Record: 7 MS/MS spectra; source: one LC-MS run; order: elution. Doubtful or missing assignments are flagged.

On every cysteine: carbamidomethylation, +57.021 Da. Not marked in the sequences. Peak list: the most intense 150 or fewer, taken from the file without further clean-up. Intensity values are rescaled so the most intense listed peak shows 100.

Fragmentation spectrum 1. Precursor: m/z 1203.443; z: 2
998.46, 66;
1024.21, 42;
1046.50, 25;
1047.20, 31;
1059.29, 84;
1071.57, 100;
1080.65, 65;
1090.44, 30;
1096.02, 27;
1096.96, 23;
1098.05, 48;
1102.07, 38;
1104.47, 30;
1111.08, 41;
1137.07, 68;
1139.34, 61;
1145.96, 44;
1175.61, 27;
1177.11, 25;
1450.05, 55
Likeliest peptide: no peptide assigned

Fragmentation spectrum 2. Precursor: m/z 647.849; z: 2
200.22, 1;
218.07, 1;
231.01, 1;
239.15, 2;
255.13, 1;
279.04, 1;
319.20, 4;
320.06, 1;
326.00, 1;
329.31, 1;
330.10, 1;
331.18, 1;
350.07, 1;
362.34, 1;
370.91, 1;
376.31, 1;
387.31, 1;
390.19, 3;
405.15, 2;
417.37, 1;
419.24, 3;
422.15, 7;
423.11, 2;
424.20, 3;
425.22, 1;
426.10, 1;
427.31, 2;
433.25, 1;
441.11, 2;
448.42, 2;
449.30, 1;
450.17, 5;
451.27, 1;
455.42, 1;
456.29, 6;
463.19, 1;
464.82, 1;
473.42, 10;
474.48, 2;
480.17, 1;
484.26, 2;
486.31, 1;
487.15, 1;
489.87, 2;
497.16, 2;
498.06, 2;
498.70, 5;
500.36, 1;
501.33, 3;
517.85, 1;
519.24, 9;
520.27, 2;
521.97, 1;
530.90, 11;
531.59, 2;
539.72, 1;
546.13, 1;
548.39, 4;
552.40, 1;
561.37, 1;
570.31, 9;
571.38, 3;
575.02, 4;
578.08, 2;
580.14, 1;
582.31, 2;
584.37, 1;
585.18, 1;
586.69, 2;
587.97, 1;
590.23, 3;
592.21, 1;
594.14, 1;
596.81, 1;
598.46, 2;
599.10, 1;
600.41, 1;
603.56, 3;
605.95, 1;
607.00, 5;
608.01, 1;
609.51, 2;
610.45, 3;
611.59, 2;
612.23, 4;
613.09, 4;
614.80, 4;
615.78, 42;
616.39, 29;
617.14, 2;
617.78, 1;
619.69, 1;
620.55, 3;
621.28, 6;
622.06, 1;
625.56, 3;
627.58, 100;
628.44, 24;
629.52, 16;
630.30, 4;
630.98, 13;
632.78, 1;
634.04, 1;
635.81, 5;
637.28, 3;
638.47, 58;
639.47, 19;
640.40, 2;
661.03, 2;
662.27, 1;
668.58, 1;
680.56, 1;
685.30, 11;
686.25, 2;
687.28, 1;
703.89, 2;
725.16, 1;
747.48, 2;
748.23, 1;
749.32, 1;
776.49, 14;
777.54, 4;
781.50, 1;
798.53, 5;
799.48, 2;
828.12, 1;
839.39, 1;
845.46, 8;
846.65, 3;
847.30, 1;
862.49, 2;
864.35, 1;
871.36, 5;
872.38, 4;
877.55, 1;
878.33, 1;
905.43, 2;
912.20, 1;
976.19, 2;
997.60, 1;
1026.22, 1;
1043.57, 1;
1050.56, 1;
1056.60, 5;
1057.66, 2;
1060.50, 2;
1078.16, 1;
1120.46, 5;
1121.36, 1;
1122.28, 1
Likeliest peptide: YIRDLDESKR (40%) / THGQPASPTTLGK (30%) / another sequence or form (30%)
The fragments do not clearly separate these candidates.
Annotated peaks (top candidate):
y3 390.19
y4 519.24
y4+i 520.27
b4 548.39
y5-H2O 616.39
prec-H2O^2 638.47
b6 776.49
b6+i 777.54
y7-NH3 845.46
y7-NH3+i 846.65
b9 1120.46
b9+i 1121.36

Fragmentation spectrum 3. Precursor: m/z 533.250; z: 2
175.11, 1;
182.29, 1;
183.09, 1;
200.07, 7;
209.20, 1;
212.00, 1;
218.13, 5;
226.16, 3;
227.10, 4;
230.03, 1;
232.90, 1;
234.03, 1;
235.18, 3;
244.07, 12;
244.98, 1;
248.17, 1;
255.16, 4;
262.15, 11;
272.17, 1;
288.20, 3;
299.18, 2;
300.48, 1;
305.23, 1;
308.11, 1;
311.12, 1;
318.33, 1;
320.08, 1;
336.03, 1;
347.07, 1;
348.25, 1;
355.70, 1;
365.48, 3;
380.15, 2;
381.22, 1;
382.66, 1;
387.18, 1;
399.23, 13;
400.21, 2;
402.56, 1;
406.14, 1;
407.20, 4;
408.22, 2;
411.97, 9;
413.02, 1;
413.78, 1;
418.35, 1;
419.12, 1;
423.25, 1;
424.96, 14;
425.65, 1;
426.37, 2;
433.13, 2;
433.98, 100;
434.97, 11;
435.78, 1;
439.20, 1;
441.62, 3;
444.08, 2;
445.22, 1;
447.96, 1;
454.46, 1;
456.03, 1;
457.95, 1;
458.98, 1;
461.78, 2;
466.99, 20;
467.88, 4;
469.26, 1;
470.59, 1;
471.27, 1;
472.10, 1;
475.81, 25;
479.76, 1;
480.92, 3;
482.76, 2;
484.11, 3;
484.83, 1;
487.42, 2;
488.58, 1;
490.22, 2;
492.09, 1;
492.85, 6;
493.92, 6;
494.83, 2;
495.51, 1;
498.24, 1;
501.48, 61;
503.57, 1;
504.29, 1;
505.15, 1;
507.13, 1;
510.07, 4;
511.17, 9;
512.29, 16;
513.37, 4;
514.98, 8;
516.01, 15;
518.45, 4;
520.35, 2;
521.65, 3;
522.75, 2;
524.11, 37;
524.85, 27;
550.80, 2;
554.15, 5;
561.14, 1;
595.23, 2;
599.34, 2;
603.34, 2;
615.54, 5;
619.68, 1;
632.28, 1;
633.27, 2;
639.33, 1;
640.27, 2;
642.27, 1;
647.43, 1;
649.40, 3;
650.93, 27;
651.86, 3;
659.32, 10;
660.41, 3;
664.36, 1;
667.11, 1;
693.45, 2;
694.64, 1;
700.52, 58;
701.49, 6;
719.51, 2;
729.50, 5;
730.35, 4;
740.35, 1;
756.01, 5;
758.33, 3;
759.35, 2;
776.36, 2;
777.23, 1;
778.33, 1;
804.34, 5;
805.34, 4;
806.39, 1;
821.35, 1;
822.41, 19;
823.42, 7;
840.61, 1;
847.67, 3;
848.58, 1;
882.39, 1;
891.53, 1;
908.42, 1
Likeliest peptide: DQYM[Oxidation]LHSR (95%)
Molecular formula: C44H68N14O15S; Intensity explained: 24%; Bond coverage: 6 of 7
Annotated peaks:
b2-H2O 226.16
b2-NH3 227.10
b2 244.07
y2 262.15
y3 399.23
y3+i 400.21
b3 407.20
y6^2 411.97
y7^2 475.81
y4 512.29
y4+i 513.37
prec-H2O^2 524.11
b4 554.15
y5 659.32
y5+i 660.41
y6 822.41
y6+i 823.42

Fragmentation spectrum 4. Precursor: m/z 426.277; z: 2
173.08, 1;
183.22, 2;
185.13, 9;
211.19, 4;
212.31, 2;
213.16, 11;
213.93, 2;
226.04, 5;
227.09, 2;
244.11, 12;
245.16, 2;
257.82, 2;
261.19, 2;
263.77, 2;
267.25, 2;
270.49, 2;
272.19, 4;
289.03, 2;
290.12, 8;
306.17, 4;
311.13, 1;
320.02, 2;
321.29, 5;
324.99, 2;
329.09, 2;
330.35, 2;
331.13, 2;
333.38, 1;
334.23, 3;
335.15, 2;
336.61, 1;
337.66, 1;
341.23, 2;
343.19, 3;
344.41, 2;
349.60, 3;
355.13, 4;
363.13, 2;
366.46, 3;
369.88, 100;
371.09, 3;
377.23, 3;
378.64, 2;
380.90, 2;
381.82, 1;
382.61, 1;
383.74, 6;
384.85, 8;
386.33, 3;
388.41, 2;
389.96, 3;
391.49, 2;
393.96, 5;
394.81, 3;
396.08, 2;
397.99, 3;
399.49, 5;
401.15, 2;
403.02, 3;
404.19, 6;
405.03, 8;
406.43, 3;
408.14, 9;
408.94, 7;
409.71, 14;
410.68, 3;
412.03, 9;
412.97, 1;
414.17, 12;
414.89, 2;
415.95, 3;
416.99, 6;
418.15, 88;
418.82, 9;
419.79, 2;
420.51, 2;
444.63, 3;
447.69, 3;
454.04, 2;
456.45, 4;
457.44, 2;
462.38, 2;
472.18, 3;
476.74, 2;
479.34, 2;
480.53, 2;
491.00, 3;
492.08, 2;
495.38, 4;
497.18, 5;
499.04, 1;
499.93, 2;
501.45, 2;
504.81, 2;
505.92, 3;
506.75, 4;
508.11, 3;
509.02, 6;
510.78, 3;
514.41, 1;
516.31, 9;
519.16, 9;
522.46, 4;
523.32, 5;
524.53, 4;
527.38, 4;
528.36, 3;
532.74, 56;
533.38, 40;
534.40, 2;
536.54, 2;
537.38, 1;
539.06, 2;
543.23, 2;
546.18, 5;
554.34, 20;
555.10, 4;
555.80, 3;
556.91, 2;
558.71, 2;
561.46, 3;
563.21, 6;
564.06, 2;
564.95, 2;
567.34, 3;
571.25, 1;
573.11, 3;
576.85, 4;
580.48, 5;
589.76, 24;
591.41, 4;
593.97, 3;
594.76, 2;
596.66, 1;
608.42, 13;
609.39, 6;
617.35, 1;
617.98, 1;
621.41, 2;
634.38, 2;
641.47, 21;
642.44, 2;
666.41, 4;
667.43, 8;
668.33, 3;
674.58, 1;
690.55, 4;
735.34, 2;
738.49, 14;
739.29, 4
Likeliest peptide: LPNALVPK (75%) / another sequence or form (25%)
Annotated peaks:
b2 211.19
y2 244.11
y3 343.19
y7^2 369.88
prec-NH3^2 418.15
y5 527.38
b6 608.42
b6+i 609.39
y6 641.47
y6+i 642.44
y7 738.49
y7+i 739.29

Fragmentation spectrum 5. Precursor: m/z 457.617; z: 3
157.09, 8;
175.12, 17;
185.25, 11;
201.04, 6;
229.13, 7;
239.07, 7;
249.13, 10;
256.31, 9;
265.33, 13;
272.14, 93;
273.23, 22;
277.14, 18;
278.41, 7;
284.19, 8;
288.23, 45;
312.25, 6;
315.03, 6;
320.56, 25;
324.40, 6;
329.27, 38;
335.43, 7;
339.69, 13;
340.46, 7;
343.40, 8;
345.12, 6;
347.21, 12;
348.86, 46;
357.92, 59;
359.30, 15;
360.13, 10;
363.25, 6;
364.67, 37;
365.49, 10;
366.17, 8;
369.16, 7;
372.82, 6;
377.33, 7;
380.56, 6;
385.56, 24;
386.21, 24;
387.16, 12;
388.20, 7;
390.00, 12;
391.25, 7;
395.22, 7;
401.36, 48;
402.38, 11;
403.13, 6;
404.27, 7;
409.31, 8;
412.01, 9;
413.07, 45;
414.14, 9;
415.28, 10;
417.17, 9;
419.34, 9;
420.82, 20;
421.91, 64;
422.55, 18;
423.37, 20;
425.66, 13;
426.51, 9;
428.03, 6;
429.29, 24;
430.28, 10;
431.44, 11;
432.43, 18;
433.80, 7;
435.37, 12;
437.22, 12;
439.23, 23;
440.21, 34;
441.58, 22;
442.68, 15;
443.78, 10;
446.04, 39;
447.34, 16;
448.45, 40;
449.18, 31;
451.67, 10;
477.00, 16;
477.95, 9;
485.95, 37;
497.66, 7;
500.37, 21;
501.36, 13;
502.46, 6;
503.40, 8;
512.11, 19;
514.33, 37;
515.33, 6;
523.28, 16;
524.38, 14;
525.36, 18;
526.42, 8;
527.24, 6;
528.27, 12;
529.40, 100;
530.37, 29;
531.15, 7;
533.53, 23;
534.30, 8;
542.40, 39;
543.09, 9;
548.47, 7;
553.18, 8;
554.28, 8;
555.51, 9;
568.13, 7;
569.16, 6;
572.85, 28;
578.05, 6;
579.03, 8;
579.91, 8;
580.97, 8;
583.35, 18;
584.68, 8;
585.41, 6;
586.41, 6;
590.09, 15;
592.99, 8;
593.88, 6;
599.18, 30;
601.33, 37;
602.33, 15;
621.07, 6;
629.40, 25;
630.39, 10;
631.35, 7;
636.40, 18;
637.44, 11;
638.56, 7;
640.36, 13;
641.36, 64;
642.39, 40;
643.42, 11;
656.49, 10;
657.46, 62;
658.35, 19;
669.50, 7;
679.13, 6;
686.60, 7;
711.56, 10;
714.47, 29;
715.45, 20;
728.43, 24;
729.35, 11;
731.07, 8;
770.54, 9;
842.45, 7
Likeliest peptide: KNATVSLQQIIR (90%)
Molecular formula: C59H107N19O18; Intensity explained: 30%; Bond coverage: 8 of 11
Annotated peaks:
y1 175.12
y2 288.23
y5^2 329.27
b7^2 357.92
y3 401.36
y3+i 402.38
b4 415.28
b8^2 421.91
y7^2 429.29
b9^2 485.95
b5 514.33
b5+i 515.33
y4 529.40
y4+i 530.37
b10^2 542.40
b11^2 599.18
b6 601.33
b6+i 602.33
y5 657.46
y5+i 658.35
b7 714.47
y6 770.54
b8 842.45

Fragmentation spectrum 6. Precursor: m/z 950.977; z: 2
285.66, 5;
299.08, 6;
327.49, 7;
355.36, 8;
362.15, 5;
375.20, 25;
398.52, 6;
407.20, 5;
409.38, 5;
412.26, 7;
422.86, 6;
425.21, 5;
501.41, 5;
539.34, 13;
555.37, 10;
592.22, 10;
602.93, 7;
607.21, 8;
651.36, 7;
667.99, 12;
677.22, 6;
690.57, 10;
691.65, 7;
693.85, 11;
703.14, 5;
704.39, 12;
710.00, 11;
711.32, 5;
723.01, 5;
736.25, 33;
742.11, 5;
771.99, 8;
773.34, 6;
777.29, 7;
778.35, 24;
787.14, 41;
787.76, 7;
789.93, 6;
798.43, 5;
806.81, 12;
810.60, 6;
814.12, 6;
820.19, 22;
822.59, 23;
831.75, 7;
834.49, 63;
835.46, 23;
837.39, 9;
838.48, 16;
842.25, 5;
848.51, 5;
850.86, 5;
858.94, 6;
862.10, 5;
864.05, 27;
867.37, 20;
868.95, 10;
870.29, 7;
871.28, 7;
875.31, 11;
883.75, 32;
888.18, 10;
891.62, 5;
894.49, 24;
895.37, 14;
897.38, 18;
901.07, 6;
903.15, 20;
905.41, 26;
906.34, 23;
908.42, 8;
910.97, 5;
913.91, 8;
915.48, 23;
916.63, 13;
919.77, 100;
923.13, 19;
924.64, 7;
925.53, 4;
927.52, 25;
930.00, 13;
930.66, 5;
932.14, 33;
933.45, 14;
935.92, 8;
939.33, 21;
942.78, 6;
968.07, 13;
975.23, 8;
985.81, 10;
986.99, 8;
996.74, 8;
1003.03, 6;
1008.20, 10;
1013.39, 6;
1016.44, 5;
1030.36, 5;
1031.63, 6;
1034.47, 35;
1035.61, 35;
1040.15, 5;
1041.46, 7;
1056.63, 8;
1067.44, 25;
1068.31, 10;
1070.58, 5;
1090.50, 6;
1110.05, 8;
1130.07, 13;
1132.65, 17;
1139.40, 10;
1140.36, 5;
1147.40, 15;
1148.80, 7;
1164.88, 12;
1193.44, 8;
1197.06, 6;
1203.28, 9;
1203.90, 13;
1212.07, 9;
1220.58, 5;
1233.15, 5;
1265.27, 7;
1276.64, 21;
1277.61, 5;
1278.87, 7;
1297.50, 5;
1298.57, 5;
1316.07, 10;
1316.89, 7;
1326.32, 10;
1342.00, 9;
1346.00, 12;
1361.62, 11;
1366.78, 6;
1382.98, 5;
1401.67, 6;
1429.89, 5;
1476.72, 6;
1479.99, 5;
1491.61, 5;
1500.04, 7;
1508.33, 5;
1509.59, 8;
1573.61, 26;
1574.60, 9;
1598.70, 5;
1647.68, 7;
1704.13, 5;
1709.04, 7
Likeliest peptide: EAGAPAQEIEAGSSEVSIR (99%)
Molecular formula: C78H129N23O32; Intensity explained: 23%; Bond coverage: 10 of 18
Annotated peaks:
y3 375.20
b7-H2O 607.21
b8-H2O 736.25
y7 777.29
y15^2 787.14
y16^2 822.59
y8 834.49
y8+i 835.46
y17^2 850.86
b9 867.37
y9 905.41
y10-H2O 1016.44
y10 1034.47
b11 1067.44
b11+i 1068.31
b13-H2O 1193.44
y12 1276.64
y12+i 1277.61
b14 1298.57
b16-NH3 1509.59

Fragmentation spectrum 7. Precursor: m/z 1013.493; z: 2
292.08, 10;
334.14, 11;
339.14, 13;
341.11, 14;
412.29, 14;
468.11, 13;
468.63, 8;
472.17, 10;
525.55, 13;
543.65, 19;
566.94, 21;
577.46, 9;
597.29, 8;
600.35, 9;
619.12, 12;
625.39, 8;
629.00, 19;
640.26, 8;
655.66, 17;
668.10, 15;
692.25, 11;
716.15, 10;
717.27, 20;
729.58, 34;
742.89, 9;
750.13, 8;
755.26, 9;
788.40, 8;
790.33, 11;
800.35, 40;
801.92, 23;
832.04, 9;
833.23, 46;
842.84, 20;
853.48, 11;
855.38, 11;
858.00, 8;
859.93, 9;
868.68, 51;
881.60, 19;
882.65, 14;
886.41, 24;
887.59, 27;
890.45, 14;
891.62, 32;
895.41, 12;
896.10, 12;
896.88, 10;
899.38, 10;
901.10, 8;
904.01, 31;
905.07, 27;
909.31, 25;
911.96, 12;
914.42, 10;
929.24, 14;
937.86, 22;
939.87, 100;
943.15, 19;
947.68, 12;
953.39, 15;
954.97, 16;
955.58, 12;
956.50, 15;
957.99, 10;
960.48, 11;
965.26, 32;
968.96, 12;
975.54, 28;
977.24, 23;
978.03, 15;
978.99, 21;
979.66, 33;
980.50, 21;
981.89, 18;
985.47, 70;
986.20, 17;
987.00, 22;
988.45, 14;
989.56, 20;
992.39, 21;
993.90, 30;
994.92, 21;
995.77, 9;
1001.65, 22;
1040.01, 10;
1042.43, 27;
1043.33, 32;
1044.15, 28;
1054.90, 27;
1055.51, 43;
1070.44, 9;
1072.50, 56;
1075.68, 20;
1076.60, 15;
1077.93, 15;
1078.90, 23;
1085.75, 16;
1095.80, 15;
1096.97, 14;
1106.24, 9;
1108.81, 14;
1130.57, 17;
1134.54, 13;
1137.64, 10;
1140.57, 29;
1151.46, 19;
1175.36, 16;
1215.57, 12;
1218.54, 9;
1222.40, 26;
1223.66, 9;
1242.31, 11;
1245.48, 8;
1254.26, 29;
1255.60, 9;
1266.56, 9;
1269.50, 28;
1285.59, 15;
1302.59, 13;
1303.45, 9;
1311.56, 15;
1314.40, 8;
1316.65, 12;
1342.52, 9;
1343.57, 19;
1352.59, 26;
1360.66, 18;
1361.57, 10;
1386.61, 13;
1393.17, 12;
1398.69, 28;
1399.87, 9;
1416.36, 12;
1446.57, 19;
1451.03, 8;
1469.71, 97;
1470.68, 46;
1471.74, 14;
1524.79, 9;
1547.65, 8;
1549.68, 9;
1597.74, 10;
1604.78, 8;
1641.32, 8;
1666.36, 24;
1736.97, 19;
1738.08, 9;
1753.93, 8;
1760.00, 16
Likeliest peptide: NHVAGGTEQFVEEAPVAAAE (85%) / another sequence or form (15%)
Molecular formula: C87H132N24O32; Intensity explained: 13%; Bond coverage: 7 of 19
Annotated peaks:
b3-NH3 334.14
y9 886.41
y19^2 956.50
y10 985.47
b11 1140.57
b13 1398.69
b13+i 1399.87
b14 1469.71
b14+i 1470.68
y15 1547.65
b15-NH3 1549.68
y16 1604.78

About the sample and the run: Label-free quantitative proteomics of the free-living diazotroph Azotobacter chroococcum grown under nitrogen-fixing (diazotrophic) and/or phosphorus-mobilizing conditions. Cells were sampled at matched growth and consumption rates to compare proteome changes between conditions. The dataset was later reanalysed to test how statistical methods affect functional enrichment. Sample details: organism: Azotobacter chroococcum; strain: NCIMB 8003; material: cells. Enzyme: trypsin. Acquired on Orbitrap Fusion with CID. Fragment tolerance: 0.5 m/z.